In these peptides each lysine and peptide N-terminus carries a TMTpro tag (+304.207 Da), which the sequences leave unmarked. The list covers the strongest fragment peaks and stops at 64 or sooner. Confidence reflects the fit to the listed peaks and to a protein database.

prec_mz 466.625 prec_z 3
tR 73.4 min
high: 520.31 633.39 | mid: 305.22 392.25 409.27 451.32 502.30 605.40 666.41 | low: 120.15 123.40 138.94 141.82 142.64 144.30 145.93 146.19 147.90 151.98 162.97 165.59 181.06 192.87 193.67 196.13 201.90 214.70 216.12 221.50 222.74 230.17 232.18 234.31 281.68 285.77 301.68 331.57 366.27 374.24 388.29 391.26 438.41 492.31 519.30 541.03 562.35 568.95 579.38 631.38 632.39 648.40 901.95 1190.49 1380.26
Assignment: SQLVSQK (0.98)
Modifications: only the fixed ones
Molecular formula: C49[13C]14H110N12[15N]4O18
Calculated mass: 1396.8535 Da
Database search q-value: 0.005
Source protein: Unconventional myosin-Va (Myo5a, Q99104)
Position in protein: 1271-1277
Organism: Mus musculus
Observed mass: 1396.853 Da
Stretches of unproven order: none
What each peak is: {"281.68": "y2-17^2+", "305.22": "cleaved tag", "374.24": "y4-18^2+", "392.25": "b1", "451.32": "y1", "492.31": "a2", "502.30": "b2-18", "520.31": "b2", "562.35": "y2-17", "579.38": "y2", "605.40": "a3", "633.39": "b3", "648.40": "y3-18", "666.41": "y3"}

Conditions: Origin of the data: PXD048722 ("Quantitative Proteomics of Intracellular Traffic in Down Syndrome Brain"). Biological source: Mus musculus. The sample: strain: Ts65Dn x B6C3F1 offspring; material: cerebral cortex synaptic fraction; extract: Triton-insoluble synaptic fraction. Protease used: trypsin. Mass spectrometer: Orbitrap Fusion.